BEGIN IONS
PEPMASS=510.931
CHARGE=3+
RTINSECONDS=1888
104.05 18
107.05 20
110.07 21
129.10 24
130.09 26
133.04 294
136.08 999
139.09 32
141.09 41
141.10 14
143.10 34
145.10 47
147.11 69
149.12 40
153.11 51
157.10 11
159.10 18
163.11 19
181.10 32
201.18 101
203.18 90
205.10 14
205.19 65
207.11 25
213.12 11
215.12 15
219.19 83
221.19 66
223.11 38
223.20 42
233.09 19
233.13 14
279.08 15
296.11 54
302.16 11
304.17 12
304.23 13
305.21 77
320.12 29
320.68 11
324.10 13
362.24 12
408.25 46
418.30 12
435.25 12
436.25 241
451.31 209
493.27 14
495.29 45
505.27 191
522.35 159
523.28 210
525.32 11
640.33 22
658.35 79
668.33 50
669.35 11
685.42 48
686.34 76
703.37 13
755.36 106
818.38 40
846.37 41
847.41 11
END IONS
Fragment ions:
m/z 136.08: imm(Y)
m/z 133.04: imm(C(cam))
m/z 436.25: b1
m/z 523.28: b2
m/z 451.31: y1
m/z 505.27: b2-H2O
m/z 522.35: y2
m/z 658.35: a3
m/z 305.21: intact tag
m/z 686.34: b3
m/z 668.33: b3-H2O
m/z 685.42: y3
m/z 408.25: a1
m/z 495.29: a2
m/z 846.37: b4
m/z 818.38: a4
m/z 104.05: imm(M)
Best hit: (itraq8)-MSYC(cam)YAK(itraq8) (secure)
Mods: an iTRAQ 8-plex tag on the N-terminus, carbamidomethylation on C4 and an iTRAQ 8-plex tag on K7
Molecular formula: C54[13C]14H107N15[15N]2O18S2
Precursor neutral mass: 1529.771 Da

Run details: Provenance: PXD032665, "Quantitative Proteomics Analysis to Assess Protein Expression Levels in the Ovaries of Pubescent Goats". Species: Capra hircus. Recorded for this sample: strain: Anhui white goat; material: ovary; itraq mix: prepubertal and pubertal ovaries. Protein cleavage by trypsin. Instrument | Q Exactive HF.